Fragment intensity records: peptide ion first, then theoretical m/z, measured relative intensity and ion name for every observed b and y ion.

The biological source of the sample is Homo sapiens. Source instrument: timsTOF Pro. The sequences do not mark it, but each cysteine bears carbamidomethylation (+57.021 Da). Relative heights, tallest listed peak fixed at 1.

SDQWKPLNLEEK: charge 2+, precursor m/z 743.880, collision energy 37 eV
BEGIN PEAKS
203.066|0.327 = b2
276.155|0.343 = y2
331.125|0.859 = b3
405.198|0.169 = y3
517.204|0.952 = b4
518.282|0.202 = y4
632.325|0.101 = y5
645.299|0.242 = b5
742.352|0.214 = b6
745.409|0.347 = y6
842.462|1.000 = y7
855.436|0.048 = b7
969.479|0.044 = b8
970.557|0.649 = y8
1082.563|0.097 = b9
1156.636|0.149 = y9
1211.605|0.089 = b10
1340.648|0.097 = b11
END PEAKS

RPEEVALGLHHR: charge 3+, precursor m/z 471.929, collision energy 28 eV
BEGIN PEAKS
254.161|0.056 = b2
306.161|0.215 = b5^2
310.175|0.114 = y5^2
312.178|0.260 = y2
366.717|0.147 = y6^2
383.204|0.171 = b3
402.235|0.205 = y7^2
449.237|0.368 = y3
512.246|0.343 = b4
516.291|0.043 = y9^2
551.804|0.155 = b10^2
562.321|0.110 = y4
611.315|0.452 = b5
619.342|1.000 = y5
620.333|0.099 = b11^2
682.352|0.155 = b6
732.426|0.060 = y6
795.436|0.047 = b7
803.464|0.045 = y7
852.457|0.219 = b8
902.532|0.019 = y8
965.541|0.019 = b9
1031.574|0.054 = y9
1102.600|0.048 = b10
END PEAKS

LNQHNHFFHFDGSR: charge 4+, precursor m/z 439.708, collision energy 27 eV
BEGIN PEAKS
319.172|0.823 = y3
434.199|1.000 = y4
506.735|0.417 = y8^2
581.268|1.000 = y5
607.295|0.281 = b5
632.286|0.760 = y10^2
718.327|0.229 = y6
719.326|0.750 = b11^2
865.395|0.469 = y7
1012.464|0.260 = y8
END PEAKS